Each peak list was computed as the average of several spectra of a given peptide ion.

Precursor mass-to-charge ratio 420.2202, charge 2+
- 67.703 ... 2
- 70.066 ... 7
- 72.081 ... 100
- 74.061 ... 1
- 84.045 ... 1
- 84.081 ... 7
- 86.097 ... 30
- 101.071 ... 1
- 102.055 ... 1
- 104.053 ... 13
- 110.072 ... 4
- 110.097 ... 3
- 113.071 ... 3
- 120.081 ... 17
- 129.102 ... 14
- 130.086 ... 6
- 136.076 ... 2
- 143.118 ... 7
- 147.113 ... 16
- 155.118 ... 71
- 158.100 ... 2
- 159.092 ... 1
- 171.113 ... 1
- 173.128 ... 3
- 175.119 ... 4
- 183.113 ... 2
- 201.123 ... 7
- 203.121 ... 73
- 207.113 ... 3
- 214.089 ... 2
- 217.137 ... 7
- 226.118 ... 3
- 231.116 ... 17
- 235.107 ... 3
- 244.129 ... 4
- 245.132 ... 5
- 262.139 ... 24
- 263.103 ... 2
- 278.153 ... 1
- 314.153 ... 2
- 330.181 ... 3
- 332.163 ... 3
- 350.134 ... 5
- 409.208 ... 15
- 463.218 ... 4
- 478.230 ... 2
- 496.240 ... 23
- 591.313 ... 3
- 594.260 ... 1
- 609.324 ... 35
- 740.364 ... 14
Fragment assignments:
ion	m/z
imm. V	72.081
a2	203.121
y5	609.324
imm. L/I	86.097
y2	262.139
y4	496.240
imm. F	120.081
b2	231.116
y1	147.113
y3	409.208
y1-H2O	129.102
y6	740.364
imm. M	104.053
imm. K-NH3	84.081
LS internal	201.123
ML-CO internal	217.137
y1-NH3	130.086
SFD internal	350.134
ML internal	245.132
LSFD internal	463.218
y2-H2O	244.129
SF-CO internal	207.113
y5-H2O	591.313
SF internal	235.107
LS-CO internal	173.128
MLS internal	332.163
LS-H2O internal	183.113
FD internal	263.103
MLS-H2O internal	314.153
y4-H2O	478.230
Candidates:
- VMLSFDK (0.99)
Mods: none
Calculated mass: 838.4259 Da
Explained intensity: 79%
Bond coverage: 6 of 6
Protein match: High-affinity branched-chain amino acid transport ATP-binding protein LivF (livF, P22731)
Residues: 4-10
Protein's organism: Escherichia coli
Stretches of unproven order: none

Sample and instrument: The sample is from Escherichia coli. Fragmentation type: HCD.